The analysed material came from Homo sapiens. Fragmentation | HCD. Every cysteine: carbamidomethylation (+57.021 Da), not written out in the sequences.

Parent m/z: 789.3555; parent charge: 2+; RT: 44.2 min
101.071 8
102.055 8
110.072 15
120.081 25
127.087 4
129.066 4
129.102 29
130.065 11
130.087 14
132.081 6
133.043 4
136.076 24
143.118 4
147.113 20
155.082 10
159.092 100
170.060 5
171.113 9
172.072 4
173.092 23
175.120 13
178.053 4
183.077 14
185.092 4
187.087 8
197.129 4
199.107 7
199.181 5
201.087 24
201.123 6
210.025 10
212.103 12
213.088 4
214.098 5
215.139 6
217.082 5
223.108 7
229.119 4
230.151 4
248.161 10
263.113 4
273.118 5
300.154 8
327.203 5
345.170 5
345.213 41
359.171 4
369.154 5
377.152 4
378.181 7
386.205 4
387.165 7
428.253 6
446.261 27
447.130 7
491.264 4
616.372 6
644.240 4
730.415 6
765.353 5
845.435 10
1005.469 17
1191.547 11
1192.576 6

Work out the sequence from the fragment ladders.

The precursor has m/z 789.3555 and charge 2+, which gives a neutral mass of 1576.696 Da.

y series, read from the C-terminus, beginning at water plus a proton (19.018):
y1 147.113: +128.095 = K
y2 248.161: +101.048 = T
y3 345.213: +97.052 = P
y4 446.261: +101.048 = T
y6 616.372: +170.111 = a gap that may be A + V, or G + L/I (this step gives no order)
y7 730.415: +114.043 = N
y8 845.435: +115.020 = D
y9 1005.469: +160.034 = C(+57.02)
y10 1191.547: +186.078 = W
Step from the last y ion to MH+: 386.16 = an unresolved gap

b series, read from the N-terminus, beginning at a proton (1.007):
b2 201.087: +200.080 = a gap that may be A + E (this step gives no order)
b3 387.165: +186.078 = W

So far the sequence reads [gap 200.080]WWCDN[gap 170.111]TPTK, with masses in place of the unread parts.

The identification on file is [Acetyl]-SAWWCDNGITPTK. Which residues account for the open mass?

[Acetyl]-SA weighs 200.080, for the gap of 200.080.
GI weighs 170.106, for the gap of 170.111.
Whole peptide: calculated 1576.698 Da, measured 1576.696.

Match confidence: 99%
Fragment ions: 102.055 a(1); 129.102 y(1)-18; 130.087 y(1)-17; 133.043 imm C(cam); 143.118 GI-28 internal; 147.113 y(1); 159.092 imm W; 171.113 GI internal; 172.072 NG internal; 173.092 a(2); 183.077 b(2)-18; 197.129 IT-18 internal; 199.107 TP internal; 201.087 b(2); 215.139 IT internal; 230.151 y(2)-18; 248.161 y(2); 300.154 TPT internal; 327.203 y(3)-18; 345.213 y(3); 359.171 a(3); 369.154 b(3)-18; 386.205 NGIT internal; 387.165 b(3); 428.253 y(4)-18; 446.261 y(4); 447.130 CDNG internal; 616.372 y(6); 730.415 y(7); 845.435 y(8); 1005.469 y(9); 1191.547 y(10)